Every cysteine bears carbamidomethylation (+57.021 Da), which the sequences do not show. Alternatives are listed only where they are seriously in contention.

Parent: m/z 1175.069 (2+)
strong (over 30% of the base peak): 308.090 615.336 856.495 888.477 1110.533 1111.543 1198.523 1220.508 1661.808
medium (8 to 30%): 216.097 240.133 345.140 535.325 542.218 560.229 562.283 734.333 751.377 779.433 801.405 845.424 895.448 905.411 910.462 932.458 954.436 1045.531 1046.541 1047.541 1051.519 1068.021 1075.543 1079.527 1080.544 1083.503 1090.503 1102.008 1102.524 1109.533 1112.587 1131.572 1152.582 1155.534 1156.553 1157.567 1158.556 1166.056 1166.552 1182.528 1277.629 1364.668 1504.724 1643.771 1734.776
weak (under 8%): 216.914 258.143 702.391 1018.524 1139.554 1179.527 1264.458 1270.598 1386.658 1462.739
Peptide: SQSQEKPAESPTPHTEPIEEK
How sure: 90%
Modifications: none
Explained intensity: 26%
Bond coverage: 9 of 20
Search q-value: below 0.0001
Protein match: Band 4.1-like protein 2 isoform X1 (wu:fi46h04, A0AC58I782)
Organism: Danio rerio
Observed mass: 2348.123 Da
Fragment annotation: 615.34 y5; 845.42 y7; 1079.53 y9; 1277.63 y11; 1364.67 y12; 1661.81 y15; 895.45 y16 2+; 216.10 b2; 560.23 b5; 1270.60 b12; 1504.72 b14; 1734.78 b16; 1102.01 b20 2+; 258.14 y2-H2O; 1643.77 y15-H2O; 542.22 b5-H2O; 1166.06 p-H2O 2+; 1166.55 p-NH3 2+; 345.14 SQE internal

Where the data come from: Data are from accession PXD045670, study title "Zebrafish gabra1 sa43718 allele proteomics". Sample organism: Danio rerio. The sample: material: whole brain homogenate. The protease used was trypsin. Instrument: Q Exactive.